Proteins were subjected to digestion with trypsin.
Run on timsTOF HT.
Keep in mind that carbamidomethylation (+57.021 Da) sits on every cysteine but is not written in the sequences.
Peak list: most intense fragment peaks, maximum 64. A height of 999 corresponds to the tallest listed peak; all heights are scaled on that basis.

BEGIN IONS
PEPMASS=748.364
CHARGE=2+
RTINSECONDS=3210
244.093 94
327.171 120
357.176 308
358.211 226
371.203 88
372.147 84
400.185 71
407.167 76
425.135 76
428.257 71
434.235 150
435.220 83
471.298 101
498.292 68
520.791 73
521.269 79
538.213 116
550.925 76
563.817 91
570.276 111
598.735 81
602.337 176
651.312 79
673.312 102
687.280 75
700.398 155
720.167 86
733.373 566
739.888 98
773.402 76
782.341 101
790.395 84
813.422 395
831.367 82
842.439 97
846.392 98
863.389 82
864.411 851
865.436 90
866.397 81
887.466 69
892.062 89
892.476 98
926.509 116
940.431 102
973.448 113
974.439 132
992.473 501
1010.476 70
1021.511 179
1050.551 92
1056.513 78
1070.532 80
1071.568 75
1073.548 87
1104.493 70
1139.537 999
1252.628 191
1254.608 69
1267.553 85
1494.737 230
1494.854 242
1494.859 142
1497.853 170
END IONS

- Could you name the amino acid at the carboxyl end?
  The residue is lysine (K).

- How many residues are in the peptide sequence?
  The peptide has 12 residues.

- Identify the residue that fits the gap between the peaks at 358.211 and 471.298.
  Delta = 113.087; match: leucine or isoleucine (L/I) (residue mass 113.084).

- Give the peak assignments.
  358.211 y3; 471.298 y4; 602.337 y5; 733.373 y6; 864.411 y7; 992.473 y8; 1139.537 y9; 570.276 y9²⁺; 1252.628 y10; 244.093 b2; 357.176 b3; 538.213 internal FQMM

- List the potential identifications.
  NEIFQMMMLNPK
Confidence in the match: confident

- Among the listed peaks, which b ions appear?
  b2 and b3.

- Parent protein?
  Fe-S cluster assembly ATPase SufC (sufC, A0A3M7TCE6), residues 155 to 166.

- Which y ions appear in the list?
  y3, y4, y5, y6, y7, y8, y9 and y10.

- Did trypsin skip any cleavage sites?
  There are none.